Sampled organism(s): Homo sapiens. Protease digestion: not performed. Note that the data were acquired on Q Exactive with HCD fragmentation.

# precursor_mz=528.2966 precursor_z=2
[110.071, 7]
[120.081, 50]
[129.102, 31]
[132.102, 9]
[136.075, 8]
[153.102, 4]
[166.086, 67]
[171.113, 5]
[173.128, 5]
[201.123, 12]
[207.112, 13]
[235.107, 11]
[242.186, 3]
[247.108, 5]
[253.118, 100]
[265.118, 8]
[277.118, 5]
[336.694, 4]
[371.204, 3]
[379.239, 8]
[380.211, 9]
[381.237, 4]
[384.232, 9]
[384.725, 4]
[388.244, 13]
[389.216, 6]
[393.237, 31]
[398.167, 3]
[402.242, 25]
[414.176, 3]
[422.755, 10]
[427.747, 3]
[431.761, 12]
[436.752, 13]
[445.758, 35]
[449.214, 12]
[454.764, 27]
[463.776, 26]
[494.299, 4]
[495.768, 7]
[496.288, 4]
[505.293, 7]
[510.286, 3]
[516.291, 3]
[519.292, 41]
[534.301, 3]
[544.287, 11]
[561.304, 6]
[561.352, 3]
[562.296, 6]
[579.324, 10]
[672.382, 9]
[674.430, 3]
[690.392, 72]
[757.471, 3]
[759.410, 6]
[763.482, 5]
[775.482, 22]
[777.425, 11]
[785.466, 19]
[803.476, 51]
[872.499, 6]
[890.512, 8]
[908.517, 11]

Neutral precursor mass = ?
From (m/z − 1.00728) × 2 we get 1054.579 Da.

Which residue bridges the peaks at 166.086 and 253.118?
The distance between the peaks is 87.032, which fits the residue mass of serine (S), 87.032.

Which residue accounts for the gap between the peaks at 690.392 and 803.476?
For a gap of 113.084, the match is leucine or isoleucine (L/I), with residue mass 113.084.

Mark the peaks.
120.081 [imm(F)] | 136.075 [imm(Y)] | 166.086 [y_1] | 173.128 [int(IS-CO)] | 201.123 [int(IS)] | 235.107 [y_2-H2O] | 242.186 [int(IK)] | 253.118 [y_2] | 265.118 [a_2] | 336.694 [b_5-H2O(2+)] | 393.237 [b_6-H2O(2+)] | 402.242 [b_6(2+)] | 436.752 [b_7-H2O(2+)] | 445.758 [b_7(2+)] | 449.214 [b_3] | 463.776 [y_7(2+)] | 494.299 [y_4] | 519.292 [precursor-H2O(2+)] | 534.301 [a_4] | 544.287 [b_4-H2O] | 561.352 [int(YRIK)] | 562.296 [b_4] | 672.382 [b_5-H2O] | 690.392 [b_5] | 763.482 [y_6] | 775.482 [a_6] | 785.466 [b_6-H2O] | 803.476 [b_6] | 872.499 [b_7-H2O] | 890.512 [b_7]

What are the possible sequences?
EYRIKISF - 99%

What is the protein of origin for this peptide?
Rho GDP-dissociation inhibitor 1 (ARHGDIA, P52565), residues 109 to 116.